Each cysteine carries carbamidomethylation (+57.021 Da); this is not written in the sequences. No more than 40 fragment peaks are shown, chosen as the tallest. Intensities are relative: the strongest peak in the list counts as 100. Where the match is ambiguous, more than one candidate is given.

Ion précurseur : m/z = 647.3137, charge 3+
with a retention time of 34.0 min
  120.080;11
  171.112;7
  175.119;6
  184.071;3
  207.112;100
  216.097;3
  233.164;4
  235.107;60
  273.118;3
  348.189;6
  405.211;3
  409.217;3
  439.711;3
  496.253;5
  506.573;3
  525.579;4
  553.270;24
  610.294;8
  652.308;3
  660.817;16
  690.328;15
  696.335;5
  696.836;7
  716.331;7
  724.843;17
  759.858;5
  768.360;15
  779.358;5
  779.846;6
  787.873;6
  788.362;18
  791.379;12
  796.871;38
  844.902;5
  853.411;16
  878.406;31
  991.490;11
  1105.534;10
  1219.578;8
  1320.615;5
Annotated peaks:
m/z 120.080: Imm-F
m/z 171.112: internal-LG
m/z 175.119: y1
m/z 207.112: a2
m/z 216.097: internal-TN
m/z 235.107: b2
m/z 273.118: internal-GSGA
m/z 348.189: b3
m/z 405.211: b4
m/z 409.217: y3
m/z 439.711: y8²⁺
m/z 496.253: y4
m/z 553.270: y5
m/z 610.294: y11²⁺
m/z 652.308: y12-NH3²⁺
m/z 660.817: y12²⁺
m/z 690.328: y6
m/z 696.335: y13²⁺
m/z 696.836: y13²⁺ 13C
m/z 716.331: y14-NH3²⁺
m/z 724.843: y14²⁺
m/z 768.360: y15²⁺
m/z 787.873: y16-H2O²⁺
m/z 788.362: y16-NH3²⁺
m/z 791.379: y7
m/z 796.871: y16²⁺
m/z 844.902: y17-NH3²⁺
m/z 853.411: y17²⁺
m/z 878.406: y8
m/z 991.490: y9
m/z 1105.534: y10
m/z 1219.578: y11
m/z 1320.615: y12
Top hit: SFLGSGATNNLSTHGSSFR
Match confidence: 99%
Cleavages seen: 16 of 18
Neutral mass: 1938.919 Da
Order not shown by the fragments: S1-F2, S17-F18

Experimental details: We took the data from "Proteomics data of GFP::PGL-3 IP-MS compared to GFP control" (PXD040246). Biological source: Caenorhabditis elegans. Sample details: material: embryos; treatment: heat stress (26 °C); extract: GFP-Trap immunoprecipitation. Digestion enzyme: trypsin. Spectra were recorded on Orbitrap Exploris 480 using HCD fragmentation.